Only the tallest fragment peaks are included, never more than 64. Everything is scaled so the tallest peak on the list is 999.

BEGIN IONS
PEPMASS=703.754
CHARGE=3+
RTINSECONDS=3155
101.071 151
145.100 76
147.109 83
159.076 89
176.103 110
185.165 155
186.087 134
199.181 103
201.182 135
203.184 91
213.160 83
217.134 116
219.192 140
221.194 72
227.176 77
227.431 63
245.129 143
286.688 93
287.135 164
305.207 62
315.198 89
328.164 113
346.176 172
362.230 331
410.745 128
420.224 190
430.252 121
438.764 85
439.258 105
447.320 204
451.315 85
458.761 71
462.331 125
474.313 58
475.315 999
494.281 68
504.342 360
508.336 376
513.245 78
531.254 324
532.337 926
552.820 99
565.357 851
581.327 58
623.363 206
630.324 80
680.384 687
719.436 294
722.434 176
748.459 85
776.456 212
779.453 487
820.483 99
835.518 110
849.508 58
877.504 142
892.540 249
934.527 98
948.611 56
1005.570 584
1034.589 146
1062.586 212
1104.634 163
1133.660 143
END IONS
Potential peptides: {"(itraq8)-GIPFTGQVLLVD(cam)GK(itraq8)": "70%"}
Observed mass: 2108.240 Da
Assigned peaks: y1 = 451.315 | y2 = 508.336 | y3 = 680.384 | y4 = 779.453 | y5 = 892.540 | b1 = 362.230 | b2 = 475.315 | b4 = 719.436 | b5 = 820.483 | b6 = 877.504 | b7 = 1005.570 | b8 = 1104.634 | a2 = 447.320 | a6 = 849.508 | int(TGQ) = 287.135 | int(PFT-18) = 328.164 | int(PFT) = 346.176 | int(PFTGQ) = 531.254 | int(PFTGQV) = 630.324 | immonium Q = 101.071

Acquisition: The sample under study is from Capra hircus. The sample: strain: Anhui white goat; material: ovary; itraq mix: prepubertal and pubertal ovaries. enzyme=trypsin. Mass spectrometer: Q Exactive HF.